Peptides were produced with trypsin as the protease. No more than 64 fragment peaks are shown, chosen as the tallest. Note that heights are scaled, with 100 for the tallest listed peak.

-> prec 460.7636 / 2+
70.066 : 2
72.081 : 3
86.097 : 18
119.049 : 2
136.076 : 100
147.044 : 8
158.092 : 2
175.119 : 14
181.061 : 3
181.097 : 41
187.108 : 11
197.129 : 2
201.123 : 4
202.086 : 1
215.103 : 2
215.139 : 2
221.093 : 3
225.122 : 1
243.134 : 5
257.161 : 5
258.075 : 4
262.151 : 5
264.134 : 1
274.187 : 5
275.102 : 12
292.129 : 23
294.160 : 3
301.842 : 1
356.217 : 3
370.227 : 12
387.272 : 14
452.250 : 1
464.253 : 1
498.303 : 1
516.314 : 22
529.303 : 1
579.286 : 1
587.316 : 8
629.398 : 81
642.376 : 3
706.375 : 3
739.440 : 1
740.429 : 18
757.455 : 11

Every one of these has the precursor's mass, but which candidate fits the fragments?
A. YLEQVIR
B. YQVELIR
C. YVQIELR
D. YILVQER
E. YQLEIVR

E; YQLEIVR. Matched b and y ions by option: 3 for A, 4 for B, 2 for C, 2 for D and 7 for E.

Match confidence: high, 99%
Matched peaks: imm. Y (136.076), y5 (629.398), b2 (292.129), y4 (516.314), y6-NH3 (740.429), imm. L/I (86.097), y3 (387.272), y1 (175.119), y6-H2O++ (370.227), b2-NH3 (275.102), y6 (757.455), y2 (274.187), internal LE (243.134), y2-NH3 (257.161), imm. V (72.081), internal LEI (356.217), y1-NH3 (158.092), internal LE-CO (215.139), y4-H2O (498.303), y6-H2O (739.440), a2 (264.134), internal LE-H2O (225.122), precursor-NH3++ (452.250)